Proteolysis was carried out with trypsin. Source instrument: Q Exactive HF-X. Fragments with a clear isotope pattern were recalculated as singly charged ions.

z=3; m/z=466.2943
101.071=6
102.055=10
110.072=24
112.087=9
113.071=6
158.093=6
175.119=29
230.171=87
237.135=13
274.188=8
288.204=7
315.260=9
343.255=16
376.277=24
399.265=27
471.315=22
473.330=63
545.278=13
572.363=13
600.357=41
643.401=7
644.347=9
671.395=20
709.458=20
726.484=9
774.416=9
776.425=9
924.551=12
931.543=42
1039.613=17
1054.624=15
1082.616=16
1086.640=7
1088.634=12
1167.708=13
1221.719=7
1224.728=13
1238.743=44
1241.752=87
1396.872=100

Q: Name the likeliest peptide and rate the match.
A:
1. [TMT6plex]-LQEAPRPK[TMT6plex], very high, 99%

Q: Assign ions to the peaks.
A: imm Q 101.071, imm E 102.055, imm R-NH3 112.087, whole tag 230.171, a1 315.260, b1 343.255, y1 376.277, y5++ 399.265, b2 471.315, y2 473.330, a3 572.363, b3 600.357, a4 643.401, b4 671.395, y4-NH3 709.458, y4 726.484, b6 924.551, y7 1054.624, parent 1396.872

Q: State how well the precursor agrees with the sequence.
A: Theoretical m/z 466.2941; mass error +0.5 ppm.

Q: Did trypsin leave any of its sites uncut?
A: No site was missed.